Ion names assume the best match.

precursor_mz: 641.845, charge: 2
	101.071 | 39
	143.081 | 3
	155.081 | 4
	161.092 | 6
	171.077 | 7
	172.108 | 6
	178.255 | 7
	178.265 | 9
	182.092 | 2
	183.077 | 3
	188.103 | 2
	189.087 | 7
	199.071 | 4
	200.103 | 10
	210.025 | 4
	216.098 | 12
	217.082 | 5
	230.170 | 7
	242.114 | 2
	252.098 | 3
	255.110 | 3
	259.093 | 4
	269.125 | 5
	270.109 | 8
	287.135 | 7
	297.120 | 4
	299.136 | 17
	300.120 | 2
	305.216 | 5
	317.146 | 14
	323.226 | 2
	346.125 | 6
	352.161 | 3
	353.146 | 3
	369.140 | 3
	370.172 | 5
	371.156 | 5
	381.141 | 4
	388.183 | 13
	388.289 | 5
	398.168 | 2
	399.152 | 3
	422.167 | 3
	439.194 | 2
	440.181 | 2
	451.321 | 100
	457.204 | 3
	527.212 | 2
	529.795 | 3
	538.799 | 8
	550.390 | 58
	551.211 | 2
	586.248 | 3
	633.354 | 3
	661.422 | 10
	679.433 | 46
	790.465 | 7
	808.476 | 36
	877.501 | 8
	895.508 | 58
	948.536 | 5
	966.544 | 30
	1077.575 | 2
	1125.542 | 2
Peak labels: Imm-Q = 101.071, a(2) = 161.092, b(2)-H2O = 171.077, QA-CO internal = 172.108, SQ-CO internal = 188.103, b(2) = 189.087, SE-H2O internal = 199.071, QA internal = 200.103, SQ internal = 216.098, SE internal = 217.082, EE internal = 259.093, SQA-H2O internal = 269.125, SQA internal = 287.135, b(3)-H2O = 299.136, b(3)-NH3 = 300.120, intact tag = 305.216, b(3) = 317.146, SEE internal = 346.125, b(4)-H2O = 370.172, b(4)-NH3 = 371.156, b(4) = 388.183, y(1) = 451.321, b(5)-H2O = 457.204, y(7)-H2O++ = 538.799, y(2) = 550.390, b(6)-H2O = 586.248, y(3)-H2O = 661.422, y(3) = 679.433, y(4)-H2O = 790.465, y(4) = 808.476, y(5)-H2O = 877.501, y(5) = 895.508, y(6)-H2O = 948.536, y(6) = 966.544, y(7)-NH3 = 1077.575
Rank 1: TSQASEEVK(+304.21)
ID confidence: 99%
Molecular formula: C47[13C]7H92N12[15N]2O21
Share of listed intensity explained: 84%
Cleavages seen: 7 of 8
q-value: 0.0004
From protein: Titin (Ttn, A2ASS6)

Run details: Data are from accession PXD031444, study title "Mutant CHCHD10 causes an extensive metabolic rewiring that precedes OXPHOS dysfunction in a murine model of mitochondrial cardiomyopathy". The sample under study is from Mus musculus. The sample: material: heart. The peptides come from proteins digested with trypsin. The fragmentation method was HCD, and the measurements were made on Orbitrap Fusion Lumos.